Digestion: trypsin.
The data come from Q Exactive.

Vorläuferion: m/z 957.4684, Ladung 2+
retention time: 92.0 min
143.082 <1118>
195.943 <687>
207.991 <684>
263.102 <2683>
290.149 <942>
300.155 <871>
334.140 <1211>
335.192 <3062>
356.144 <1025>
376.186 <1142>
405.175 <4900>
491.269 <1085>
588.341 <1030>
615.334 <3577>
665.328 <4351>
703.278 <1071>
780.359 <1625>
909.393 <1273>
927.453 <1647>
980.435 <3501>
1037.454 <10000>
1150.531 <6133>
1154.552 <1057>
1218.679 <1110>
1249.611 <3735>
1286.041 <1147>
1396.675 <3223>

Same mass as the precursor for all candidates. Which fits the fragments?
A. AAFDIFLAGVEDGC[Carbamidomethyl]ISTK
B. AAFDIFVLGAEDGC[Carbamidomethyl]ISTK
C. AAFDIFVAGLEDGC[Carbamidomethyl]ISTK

B fits best.

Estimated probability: 99%
What each peak is: 143.082 b2, 263.102 int FD, 290.149 b3, 334.140 int AFD, 335.192 y3, 376.186 int FDI, 405.175 b4, 665.328 b6, 780.359 y7, 909.393 y8, 980.435 y9, 1037.454 y10, 1150.531 y11, 1249.611 b12, 1396.675 y13